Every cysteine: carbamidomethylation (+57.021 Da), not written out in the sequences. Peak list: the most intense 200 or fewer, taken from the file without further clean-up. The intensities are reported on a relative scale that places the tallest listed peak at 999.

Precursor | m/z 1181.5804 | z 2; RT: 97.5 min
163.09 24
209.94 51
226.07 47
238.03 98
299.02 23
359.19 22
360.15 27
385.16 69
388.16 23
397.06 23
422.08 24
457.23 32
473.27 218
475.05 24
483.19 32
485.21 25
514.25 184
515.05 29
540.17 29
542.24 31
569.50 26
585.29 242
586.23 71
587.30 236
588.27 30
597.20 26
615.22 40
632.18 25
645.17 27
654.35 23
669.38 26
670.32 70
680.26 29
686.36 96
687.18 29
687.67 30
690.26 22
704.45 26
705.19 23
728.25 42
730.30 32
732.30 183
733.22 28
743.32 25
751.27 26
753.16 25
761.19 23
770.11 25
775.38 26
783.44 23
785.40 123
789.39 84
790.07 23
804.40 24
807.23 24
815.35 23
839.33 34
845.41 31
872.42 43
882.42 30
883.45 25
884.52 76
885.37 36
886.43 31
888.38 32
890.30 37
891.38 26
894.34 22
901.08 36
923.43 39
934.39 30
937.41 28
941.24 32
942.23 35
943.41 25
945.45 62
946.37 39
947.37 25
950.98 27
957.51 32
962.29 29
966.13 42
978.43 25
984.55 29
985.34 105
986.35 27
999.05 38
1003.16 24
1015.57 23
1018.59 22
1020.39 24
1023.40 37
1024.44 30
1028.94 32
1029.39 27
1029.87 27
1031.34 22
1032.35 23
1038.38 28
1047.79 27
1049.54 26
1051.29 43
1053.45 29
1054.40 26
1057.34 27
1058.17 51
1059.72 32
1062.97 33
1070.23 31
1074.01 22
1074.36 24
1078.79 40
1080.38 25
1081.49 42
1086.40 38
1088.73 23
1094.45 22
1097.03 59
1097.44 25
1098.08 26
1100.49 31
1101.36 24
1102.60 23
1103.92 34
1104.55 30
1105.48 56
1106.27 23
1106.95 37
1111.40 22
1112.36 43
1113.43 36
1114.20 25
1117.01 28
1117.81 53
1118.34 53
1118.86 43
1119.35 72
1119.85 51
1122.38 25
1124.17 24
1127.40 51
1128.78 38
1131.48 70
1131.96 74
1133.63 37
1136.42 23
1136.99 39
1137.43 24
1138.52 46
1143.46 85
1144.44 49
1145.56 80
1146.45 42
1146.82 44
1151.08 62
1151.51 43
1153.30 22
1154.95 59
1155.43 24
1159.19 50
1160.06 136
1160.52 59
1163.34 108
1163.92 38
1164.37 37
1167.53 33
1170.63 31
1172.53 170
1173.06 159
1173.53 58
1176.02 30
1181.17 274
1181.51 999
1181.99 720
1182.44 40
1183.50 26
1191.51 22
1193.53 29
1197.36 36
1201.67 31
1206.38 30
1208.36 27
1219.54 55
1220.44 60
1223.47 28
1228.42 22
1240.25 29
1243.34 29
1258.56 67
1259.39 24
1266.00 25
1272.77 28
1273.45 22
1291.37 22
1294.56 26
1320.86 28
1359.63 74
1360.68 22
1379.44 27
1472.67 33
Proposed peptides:
1) [+43.0058]-GHFEAFGTLTDCVVVVNPQTK (0.85)
Mods: carbamylation on the N-terminus
Calculated mass: 2361.1423 Da
Mass error: +1.7 ppm
Matched intensity: 25%
Taxon: Homo sapiens
Observed mass: 2361.146 Da
Peak annotations: 238.03 b2, 359.19 y3-NH3, 385.16 b3, 473.27 y4, 514.25 b4, 515.05 b4 M+1, 585.29 b5, 586.23 b5 M+1, 587.30 y5, 588.27 y5 M+1, 669.38 y6-NH3, 686.36 y6, 687.18 y6 M+1, 732.30 b6, 733.22 b6 M+1, 785.40 y7, 789.39 b7, 884.52 y8, 885.37 y8 M+1, 890.30 b8, 891.38 b8 M+1, 1104.55 b10, 1131.96 y20^2, 1143.46 y10, 1144.44 y10 M+1, 1172.53 precursor-H2O^2, 1219.54 b11, 1258.56 y11, 1259.39 y11 M+1, 1359.63 y12, 1360.68 y12 M+1, 1472.67 y13

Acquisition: The analysed material came from Homo sapiens. Proteolytic enzyme: trypsin. Peptides were fragmented with HCD and the spectra were recorded on Orbitrap Fusion Lumos. MS2 resolution: low (0.5 m/z tolerance).